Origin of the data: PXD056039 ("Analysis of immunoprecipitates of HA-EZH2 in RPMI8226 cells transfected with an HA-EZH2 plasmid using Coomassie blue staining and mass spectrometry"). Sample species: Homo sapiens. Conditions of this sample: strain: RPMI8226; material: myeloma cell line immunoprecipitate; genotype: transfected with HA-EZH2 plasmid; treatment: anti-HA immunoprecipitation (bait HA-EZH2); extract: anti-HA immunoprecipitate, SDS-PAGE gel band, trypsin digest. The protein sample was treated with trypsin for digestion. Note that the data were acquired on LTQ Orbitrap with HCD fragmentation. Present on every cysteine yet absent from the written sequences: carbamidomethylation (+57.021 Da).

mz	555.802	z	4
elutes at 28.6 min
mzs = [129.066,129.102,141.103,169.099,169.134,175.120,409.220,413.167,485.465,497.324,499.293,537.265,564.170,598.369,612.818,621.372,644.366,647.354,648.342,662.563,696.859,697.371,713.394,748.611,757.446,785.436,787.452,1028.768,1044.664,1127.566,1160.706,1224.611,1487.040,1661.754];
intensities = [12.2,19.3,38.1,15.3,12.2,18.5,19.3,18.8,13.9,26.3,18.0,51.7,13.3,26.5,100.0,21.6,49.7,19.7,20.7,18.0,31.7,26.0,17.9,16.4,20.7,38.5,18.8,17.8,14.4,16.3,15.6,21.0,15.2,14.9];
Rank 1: VKESSIIAPAPAEDVDTPPRK
Est. probability: 99%
Calculated monoisotopic mass: 2219.1798 Da
Intensity explained: 54%
Taxon: Homo sapiens
Neutral mass: 2219.179 Da
Order not shown by the fragments: V1-I6, A12-E13, D14-V15, P18-K21
Peaks accounted for:
y1-H2O	129.102
internal-AP-CO	141.103
internal-AP	169.099
internal-PAED	413.167
y4	497.324
y5	598.369
y11++	612.818
b6	644.366
b13++	647.354
y12++	648.342
y13++	696.859
y6	713.394
b7	757.446
y10	1127.566
y11	1224.611